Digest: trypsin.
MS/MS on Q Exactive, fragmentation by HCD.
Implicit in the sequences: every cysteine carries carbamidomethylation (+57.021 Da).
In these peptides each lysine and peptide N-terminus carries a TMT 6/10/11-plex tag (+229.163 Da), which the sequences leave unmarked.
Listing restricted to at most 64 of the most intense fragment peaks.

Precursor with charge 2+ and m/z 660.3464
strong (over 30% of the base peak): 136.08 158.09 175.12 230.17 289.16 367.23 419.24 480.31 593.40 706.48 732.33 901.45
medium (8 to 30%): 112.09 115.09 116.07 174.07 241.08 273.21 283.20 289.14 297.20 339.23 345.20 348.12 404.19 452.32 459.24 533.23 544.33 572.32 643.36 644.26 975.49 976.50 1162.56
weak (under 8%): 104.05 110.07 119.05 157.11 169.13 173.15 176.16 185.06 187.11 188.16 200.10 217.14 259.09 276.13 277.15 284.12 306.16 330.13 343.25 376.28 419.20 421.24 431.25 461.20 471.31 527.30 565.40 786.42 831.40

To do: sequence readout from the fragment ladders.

Converting the precursor at m/z 660.3464 (2+) to neutral mass gives 1318.678 Da.

y series, read from the C-terminus, starting from water plus a proton (19.018):
y1 175.12: +156.10 = R
y2 306.16: +131.04 = M
y3 419.24: +113.08 = L/I
y? 975.49: +556.25 = an unresolved gap
Step from the last y ion to MH+: 344.20 = D with the terminal +229.16

b ions read from the N-terminal end; the starting point is a proton (1.007):
b1 345.20: +344.19 = D with the terminal +229.16
b2 459.24: +114.04 = N
b3 572.32: +113.08 = L/I
b4 643.36: +71.04 = A
b5 786.42: +143.06 = E(+14.02)
b6 901.45: +115.03 = D
From: last b ion; to: whole peptide (MH+ - H2O); difference: 400.22 = an unresolved gap

Peptide: DNLAE(me)DIMR | calculated mass: 1318.675 Da. The steps do not tell L from I, so the letters chosen there are not shown by the ladders.

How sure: 90%
Peak labels:
ion	m/z
imm(M)	104.05
imm(R-17)	112.09
y1-18	157.11
y1-17	158.09
y1	175.12
intact tag	230.17
y2-17	289.14
y2	306.16
internal-AE(me)D	330.13
b1	345.20
y3	419.24
a2	431.25
b2	459.24
a3	544.33
b3	572.32
b4	643.36
b5	786.42
b6	901.45
y8	975.49
y8 isotope	976.50